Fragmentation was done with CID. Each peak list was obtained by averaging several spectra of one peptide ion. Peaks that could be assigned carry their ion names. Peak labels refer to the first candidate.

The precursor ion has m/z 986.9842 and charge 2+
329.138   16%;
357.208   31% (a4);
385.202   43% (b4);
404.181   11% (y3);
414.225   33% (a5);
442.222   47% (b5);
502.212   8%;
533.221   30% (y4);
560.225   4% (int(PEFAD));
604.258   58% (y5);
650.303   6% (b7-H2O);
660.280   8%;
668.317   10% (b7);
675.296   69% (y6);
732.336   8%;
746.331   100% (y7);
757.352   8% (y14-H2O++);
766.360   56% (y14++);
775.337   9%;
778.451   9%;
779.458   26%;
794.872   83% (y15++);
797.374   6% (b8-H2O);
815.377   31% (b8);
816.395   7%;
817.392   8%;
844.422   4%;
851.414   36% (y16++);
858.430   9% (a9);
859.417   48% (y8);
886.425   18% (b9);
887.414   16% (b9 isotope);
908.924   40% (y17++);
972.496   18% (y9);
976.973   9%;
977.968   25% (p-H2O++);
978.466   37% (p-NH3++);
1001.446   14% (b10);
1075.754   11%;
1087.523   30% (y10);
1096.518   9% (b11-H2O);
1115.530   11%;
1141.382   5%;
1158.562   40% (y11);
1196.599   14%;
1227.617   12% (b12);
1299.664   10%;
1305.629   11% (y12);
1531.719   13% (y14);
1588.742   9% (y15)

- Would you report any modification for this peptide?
  No, there is none to report.

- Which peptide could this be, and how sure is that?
  GVDIGPEFADILAAAENDR, confident, 99%

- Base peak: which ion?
  m/z: 746.331 | Ion: y7 | Description: the last 7 residues (AAAENDR), charge 1+